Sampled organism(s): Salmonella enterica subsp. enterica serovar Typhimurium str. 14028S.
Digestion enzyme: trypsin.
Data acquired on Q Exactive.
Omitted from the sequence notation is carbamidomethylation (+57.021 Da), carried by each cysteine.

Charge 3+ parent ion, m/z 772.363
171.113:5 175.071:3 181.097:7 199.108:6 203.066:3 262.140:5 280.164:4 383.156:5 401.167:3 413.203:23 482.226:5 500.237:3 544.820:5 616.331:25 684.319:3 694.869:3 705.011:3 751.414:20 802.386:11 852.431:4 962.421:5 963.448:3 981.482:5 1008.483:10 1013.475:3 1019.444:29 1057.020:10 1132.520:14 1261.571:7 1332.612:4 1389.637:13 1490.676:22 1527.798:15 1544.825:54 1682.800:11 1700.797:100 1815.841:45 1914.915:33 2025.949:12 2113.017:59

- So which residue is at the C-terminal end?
  K, lysine.

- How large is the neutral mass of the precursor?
  With 1.00728 as the proton mass, (m/z − 1.00728) × 3 = 2314.067 Da.

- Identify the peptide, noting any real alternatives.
  SDPTVDPLTGAELGCGEPKEDK
Reliability: almost certain

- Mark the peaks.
  171.113 internal LG | 175.071 a2 | 181.097 internal PT-H2O | 199.108 internal PT | 203.066 b2 | 262.140 y2 | 383.156 b4-H2O | 401.167 b4 | 413.203 internal DPTV | 482.226 b5-H2O | 500.237 b5 | 616.331 y5 | 705.011 y20+++ | 802.386 y7 | 962.421 y8 | 1008.483 y19++ | 1019.444 y9 | 1057.020 y20++ | 1132.520 y10 | 1261.571 y11 | 1332.612 y12 | 1389.637 y13 | 1490.676 y14 | 1682.800 y16-H2O | 1700.797 y16 | 1815.841 y17 | 1914.915 y18 | 2113.017 y20